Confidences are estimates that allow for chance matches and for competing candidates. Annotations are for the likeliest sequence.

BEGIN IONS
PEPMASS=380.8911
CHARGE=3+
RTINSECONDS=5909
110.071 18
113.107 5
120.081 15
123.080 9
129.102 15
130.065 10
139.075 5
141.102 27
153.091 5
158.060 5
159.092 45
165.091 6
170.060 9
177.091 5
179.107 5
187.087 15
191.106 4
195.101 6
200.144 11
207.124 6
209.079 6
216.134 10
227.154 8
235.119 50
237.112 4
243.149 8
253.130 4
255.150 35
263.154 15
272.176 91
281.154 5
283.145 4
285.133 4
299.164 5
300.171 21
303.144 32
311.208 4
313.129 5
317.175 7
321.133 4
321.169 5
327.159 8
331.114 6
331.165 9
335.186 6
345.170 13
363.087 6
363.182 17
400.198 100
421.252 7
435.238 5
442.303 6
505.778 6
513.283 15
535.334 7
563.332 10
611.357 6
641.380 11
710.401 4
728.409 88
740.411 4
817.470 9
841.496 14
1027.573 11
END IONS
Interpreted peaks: 303.144 (y2) | 400.198 (y3) | 513.283 (y4) | 641.380 (y5) | 728.409 (y6) | 841.496 (y7) | 421.252 (y7^2+) | 1027.573 (y8) | 300.171 (b2) | 285.133 (y2-18) | 710.401 (y6-18) | 505.778 (y8-17^2+) | 611.357 (b5-17) | 272.176 (a2) | 207.124 (internal PH-28) | 216.134 (internal SK) | 235.119 (internal PH) | 442.303 (internal ISKL) | 110.071 (imm(H)) | 120.081 (imm(F)) | 159.092 (imm(W))
Shortlist: {"IWISKLPHF": "99%"}
Modifications: none
Formula: C58H85N13O11
Theoretical neutral mass: 1139.6492 Da
Precursor mass error: +2.0 ppm
Share of listed intensity explained: 61%
Cleavages seen: 7 of 8
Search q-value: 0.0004
Source protein: Tudor domain-containing protein 7 (TDRD7, Q8NHU6)
Taxon: Homo sapiens
Neutral mass: 1139.651 Da

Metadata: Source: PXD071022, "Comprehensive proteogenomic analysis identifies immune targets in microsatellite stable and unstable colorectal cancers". Taxonomy: Homo sapiens. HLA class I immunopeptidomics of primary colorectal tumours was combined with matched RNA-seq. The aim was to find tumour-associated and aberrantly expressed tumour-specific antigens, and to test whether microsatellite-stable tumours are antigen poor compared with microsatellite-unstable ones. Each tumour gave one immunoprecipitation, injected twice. Experimental condition: material: primary tumor tissue (colon); clinical group: mucinous adenocarcinoma; extract: HLA class I peptides (W6/32 immunoprecipitation). There was no protease digestion in this experiment. MS/MS acquired on Orbitrap Ascend.